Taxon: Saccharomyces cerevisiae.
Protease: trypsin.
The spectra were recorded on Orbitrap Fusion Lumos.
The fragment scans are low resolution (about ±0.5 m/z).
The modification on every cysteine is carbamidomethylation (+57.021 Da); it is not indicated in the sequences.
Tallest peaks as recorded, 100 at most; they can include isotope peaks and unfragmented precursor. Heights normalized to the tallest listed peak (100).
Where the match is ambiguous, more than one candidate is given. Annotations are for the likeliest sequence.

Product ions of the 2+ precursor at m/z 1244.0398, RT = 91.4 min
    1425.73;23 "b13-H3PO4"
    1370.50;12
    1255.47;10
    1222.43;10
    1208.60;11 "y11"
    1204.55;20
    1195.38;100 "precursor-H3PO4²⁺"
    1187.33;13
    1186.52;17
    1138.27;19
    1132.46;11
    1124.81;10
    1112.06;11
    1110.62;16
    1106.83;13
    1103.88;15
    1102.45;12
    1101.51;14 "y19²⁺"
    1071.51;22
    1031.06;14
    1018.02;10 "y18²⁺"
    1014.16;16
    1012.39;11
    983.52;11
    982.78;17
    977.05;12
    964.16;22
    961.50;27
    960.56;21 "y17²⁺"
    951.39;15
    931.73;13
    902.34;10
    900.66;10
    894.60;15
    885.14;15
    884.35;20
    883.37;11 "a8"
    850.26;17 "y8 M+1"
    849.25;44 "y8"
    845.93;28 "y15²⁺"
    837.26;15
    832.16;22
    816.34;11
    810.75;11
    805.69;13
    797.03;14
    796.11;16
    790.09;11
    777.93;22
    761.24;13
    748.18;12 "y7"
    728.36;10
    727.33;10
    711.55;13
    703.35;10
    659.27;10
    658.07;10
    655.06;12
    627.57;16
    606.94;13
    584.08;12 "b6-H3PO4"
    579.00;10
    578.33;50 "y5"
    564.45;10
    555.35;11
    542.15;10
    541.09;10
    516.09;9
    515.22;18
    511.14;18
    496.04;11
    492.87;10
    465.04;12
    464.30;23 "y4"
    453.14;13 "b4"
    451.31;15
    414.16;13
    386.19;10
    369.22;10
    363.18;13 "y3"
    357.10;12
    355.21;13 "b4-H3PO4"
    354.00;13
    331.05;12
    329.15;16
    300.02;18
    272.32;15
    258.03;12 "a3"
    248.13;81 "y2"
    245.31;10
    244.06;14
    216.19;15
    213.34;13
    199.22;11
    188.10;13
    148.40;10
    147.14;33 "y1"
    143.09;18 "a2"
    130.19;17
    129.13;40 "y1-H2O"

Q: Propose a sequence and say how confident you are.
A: GIDS(ph)DNDNVIREDDTGINTDTK (very strong)

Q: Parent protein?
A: Chromosomal passenger complex protein BIR1 (BIR1, P47134), residues 474 to 495.

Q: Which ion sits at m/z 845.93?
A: Ion y15²⁺ is the peak at m/z 845.93: the last 15 residues (NVIREDDTGINTDTK), charge 2+.

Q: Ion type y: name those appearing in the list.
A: y1, y2, y3, y4, y5, y7, y8, y11, y15, y17, y18 and y19.